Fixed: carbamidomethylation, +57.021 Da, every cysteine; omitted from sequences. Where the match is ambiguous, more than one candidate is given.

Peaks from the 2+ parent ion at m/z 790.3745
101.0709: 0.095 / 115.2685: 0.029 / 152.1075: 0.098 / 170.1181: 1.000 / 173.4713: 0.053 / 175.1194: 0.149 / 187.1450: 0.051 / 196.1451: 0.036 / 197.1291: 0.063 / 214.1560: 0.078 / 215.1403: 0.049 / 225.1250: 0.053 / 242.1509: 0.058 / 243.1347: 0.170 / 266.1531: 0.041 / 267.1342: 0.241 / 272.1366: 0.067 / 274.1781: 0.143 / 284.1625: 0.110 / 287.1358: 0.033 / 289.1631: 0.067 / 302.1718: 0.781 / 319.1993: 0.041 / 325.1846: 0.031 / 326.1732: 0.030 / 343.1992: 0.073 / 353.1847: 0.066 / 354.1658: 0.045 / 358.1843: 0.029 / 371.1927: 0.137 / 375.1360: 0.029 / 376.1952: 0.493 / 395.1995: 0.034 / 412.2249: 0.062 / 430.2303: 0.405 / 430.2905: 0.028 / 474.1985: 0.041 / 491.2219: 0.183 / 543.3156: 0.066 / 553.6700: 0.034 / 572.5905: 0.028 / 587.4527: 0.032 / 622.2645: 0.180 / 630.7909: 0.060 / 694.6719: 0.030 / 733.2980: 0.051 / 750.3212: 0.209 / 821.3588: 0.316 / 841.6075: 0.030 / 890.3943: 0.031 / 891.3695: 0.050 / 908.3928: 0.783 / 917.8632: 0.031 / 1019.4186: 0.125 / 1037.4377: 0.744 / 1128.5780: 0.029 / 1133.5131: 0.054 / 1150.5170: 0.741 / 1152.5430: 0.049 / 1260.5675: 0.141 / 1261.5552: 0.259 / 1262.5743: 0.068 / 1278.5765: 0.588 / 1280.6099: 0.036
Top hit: SK[hydroxyisobutyryl]QLESAQMDSNR 90%
Theoretical neutral mass: 1578.7308 Da; Precursor error: +2.3 ppm; Bond coverage: 11 of 12; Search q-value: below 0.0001
Interpreted peaks: 101.0709 = imm. Q | 175.1194 = y1 | 214.1560 = internal QL-28 | 215.1403 = internal LE-28 | 225.1250 = internal LE-18 | 242.1509 = internal QL | 243.1347 = internal LE | 272.1366 = y2-17 | 274.1781 = a2 | 284.1625 = b2-18 | 287.1358 = internal SAQ | 289.1631 = y2 | 302.1718 = b2 | 343.1992 = internal K[hydroxyisobutyryl]Q | 358.1843 = y3-18 | 371.1927 = b6-18^2 | 375.1360 = internal QMD | 376.1952 = y3 | 430.2303 = b3 | 474.1985 = y4-17 | 491.2219 = y4 | 543.3156 = b4 | 622.2645 = y5 | 630.7909 = y11-18^2 | 733.2980 = y6-17 | 750.3212 = y6 | 821.3588 = y7 | 891.3695 = y8-17 | 908.3928 = y8 | 1019.4186 = y9-18 | 1037.4377 = y9 | 1150.5170 = y10 | 1260.5675 = y11-18 | 1261.5552 = y11-17 | 1278.5765 = y11

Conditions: Origin (species): Mus musculus. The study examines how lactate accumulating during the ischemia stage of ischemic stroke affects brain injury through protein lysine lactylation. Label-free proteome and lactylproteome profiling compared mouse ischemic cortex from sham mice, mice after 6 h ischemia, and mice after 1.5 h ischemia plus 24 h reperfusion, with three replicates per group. Protein digestion was performed with trypsin. The instrument in this experiment was Q Exactive Plus; ions were fragmented by HCD.